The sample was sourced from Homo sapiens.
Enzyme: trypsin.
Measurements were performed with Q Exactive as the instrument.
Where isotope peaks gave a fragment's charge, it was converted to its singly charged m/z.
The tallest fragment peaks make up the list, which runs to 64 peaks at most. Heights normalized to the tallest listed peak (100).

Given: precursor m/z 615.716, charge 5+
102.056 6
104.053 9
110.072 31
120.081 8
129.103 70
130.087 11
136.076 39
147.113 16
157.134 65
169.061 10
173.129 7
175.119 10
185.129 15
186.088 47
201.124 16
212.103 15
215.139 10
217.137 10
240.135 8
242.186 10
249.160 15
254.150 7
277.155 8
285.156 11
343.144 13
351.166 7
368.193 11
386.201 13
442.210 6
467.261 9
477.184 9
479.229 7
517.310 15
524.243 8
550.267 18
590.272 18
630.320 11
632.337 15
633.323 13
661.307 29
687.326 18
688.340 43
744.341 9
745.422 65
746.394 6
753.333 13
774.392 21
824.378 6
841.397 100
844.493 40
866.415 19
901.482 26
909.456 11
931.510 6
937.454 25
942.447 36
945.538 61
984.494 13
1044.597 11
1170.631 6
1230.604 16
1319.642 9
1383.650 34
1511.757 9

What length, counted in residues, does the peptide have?
Residues: 28.

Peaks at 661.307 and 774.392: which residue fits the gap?
Peak-to-peak difference 113.085; matches leucine or isoleucine (L/I), residue mass 113.084.

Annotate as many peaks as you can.
| m/z | ion |
|---|---|
| 102.056 | immonium E |
| 104.053 | immonium M |
| 110.072 | immonium H |
| 129.103 | y1-18 |
| 130.087 | y1-17 |
| 136.076 | immonium Y |
| 147.113 | y1 |
| 157.134 | a2 |
| 173.129 | int LS-28 |
| 185.129 | b2 |
| 201.124 | int LS |
| 212.103 | int PN |
| 215.139 | int TL |
| 242.186 | int LK |
| 249.160 | int IY-28 |
| 254.150 | b3-18 |
| 277.155 | int IY |
| 343.144 | int PNM |
| 442.210 | int PNMV |
| 477.184 | int SDHH |
| 479.229 | y4 |
| 524.243 | b5 |
| 550.267 | y5 |
| 661.307 | b6 |
| 687.326 | y6 |
| 744.341 | y7 |
| 746.394 | a7 |
| 774.392 | b7 |
| 824.378 | y8-17 |
| 841.397 | y8 |
| 909.456 | a8 |
| 937.454 | b8 |
| 942.447 | y9 |
| 1319.642 | b12-18 |
| 1383.650 | y13 |
| 1511.757 | y14 |

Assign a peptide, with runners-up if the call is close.
ALSDHHIYLEGTLLKPNMVTPGHACTQK
Probability correct: 0.99

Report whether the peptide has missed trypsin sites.
It has none.

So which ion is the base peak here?
m/z 841.397, ion y8, the last 8 residues (PGHACTQK), charge 1+.